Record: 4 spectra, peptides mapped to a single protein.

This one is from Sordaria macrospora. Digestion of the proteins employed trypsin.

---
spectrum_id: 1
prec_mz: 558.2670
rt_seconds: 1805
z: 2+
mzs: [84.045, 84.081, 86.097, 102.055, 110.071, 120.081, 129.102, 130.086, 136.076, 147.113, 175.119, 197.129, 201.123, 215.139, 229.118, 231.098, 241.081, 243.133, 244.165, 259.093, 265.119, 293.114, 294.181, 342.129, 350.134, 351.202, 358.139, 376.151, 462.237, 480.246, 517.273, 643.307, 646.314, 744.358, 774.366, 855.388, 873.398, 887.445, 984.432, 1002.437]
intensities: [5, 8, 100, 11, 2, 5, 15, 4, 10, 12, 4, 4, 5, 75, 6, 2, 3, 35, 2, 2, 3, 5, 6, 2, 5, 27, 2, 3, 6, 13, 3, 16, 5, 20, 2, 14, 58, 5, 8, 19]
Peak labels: {"y1+": 147.11, "y2+": 294.18, "y3+": 351.20, "y4+": 480.25, "y5+": 643.31, "y6+": 744.36, "y7+": 873.40, "y8+": 1002.44, "b2+": 243.13, "y1-H2O+": 129.10, "y1-NH3+": 130.09, "y4-H2O+": 462.24, "y7-H2O+": 855.39, "y8-H2O+": 984.43, "a2+": 215.14, "int ET": 231.10, "int EE-H2O": 241.08, "int EE": 259.09, "int TY": 265.12, "int YE": 293.11, "int YEG": 350.13, "imm(E-H2O)": 84.05, "imm(K-NH3)": 84.08, "imm(L/I)": 86.10, "imm(E)": 102.06, "imm(F)": 120.08, "imm(Y)": 136.08}
Candidate sequences:
* LEETYEGFK | 99%

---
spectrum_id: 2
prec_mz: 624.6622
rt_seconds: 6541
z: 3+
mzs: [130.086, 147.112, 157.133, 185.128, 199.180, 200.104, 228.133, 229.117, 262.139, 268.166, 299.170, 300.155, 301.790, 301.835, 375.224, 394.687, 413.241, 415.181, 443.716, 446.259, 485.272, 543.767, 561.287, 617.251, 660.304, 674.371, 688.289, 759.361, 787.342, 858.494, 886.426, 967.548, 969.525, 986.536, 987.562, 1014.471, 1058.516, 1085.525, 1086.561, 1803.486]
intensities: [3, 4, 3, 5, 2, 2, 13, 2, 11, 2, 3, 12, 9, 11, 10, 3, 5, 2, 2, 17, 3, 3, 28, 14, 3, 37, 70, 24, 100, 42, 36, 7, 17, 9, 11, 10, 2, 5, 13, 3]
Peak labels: {"y1+": 147.11, "y2+": 262.14, "y3+": 375.22, "y4+": 446.26, "y5+": 561.29, "y6+": 674.37, "y8+": 858.49, "b5+": 617.25, "b6+": 688.29, "b8+": 886.43, "b8++": 443.72, "b9+": 1014.47, "b10+": 1085.53, "y1-NH3+": 130.09, "y9-NH3+": 969.53, "y9-NH3++": 485.27, "int AI-CO": 157.13, "int AI": 185.13, "int QA": 200.10, "int VQ": 228.13, "int LD": 229.12, "int VQA": 299.17, "int EAV": 300.16, "int AILD": 413.24, "int DALD": 415.18}
Candidate sequences:
* DRDTEAVVQAILDALDK | 99%

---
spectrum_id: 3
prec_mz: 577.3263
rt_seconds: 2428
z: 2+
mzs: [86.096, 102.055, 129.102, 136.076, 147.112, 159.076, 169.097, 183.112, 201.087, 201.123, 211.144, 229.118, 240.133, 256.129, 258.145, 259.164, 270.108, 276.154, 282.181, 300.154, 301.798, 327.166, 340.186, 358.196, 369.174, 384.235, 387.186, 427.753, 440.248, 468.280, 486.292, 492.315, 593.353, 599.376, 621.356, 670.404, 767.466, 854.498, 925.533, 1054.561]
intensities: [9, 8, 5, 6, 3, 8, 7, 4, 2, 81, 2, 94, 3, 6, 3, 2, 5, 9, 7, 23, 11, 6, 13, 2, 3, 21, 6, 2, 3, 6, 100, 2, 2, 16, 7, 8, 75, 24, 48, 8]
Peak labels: {"y1+": 147.11, "y2+": 276.15, "y4+": 486.29, "y5+": 599.38, "y6+": 670.40, "y7+": 767.47, "y7++": 384.24, "y8+": 854.50, "y8++": 427.75, "y9+": 925.53, "b2+": 229.12, "b3+": 300.15, "b4+": 387.19, "y1-H2O+": 129.10, "y2-H2O+": 258.15, "y4-H2O+": 468.28, "b4-H2O+": 369.17, "a2+": 201.12, "int AS": 159.08, "int PA": 169.10, "int EA": 201.09, "int LP": 211.14, "int ASP": 256.13, "int PAL": 282.18, "int ASPA": 327.17, "int PLE": 340.19, "int PALPL": 492.32, "int PALPLE": 621.36, "imm(L/I)": 86.10, "imm(E)": 102.06}
Candidate sequences:
* VEASPALPLEK | 99%

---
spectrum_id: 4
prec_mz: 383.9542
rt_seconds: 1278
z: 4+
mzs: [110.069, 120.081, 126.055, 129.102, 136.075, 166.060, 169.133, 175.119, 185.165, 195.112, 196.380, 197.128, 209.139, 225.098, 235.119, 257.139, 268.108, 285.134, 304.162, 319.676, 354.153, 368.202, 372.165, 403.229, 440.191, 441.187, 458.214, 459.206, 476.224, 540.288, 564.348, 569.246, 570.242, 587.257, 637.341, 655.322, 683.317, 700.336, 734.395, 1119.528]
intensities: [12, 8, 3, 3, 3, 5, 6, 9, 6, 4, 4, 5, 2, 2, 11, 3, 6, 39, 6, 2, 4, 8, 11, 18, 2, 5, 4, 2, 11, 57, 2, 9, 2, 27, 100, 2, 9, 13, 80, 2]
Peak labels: {"y1+": 175.12, "y2+": 304.16, "y3+": 403.23, "y4+": 540.29, "y5+": 637.34, "y6+": 734.40, "b2+": 285.13, "b3+": 372.17, "b5+": 587.26, "b6+": 700.34, "b3-H2O+": 354.15, "b4-H2O+": 441.19, "b5-H2O+": 569.25, "b6-NH3+": 683.32, "a2+": 257.14, "int VP-CO": 169.13, "int PP": 195.11, "int VP": 197.13, "int HS": 225.10, "int PH": 235.12, "int HSSQ": 440.19, "imm(H)": 110.07, "imm(F)": 120.08}
Candidate sequences:
* FHSSQIVPPHVER | 99%

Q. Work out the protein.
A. WW domain-containing protein (SMACR_12886, A0A8S8ZYV8).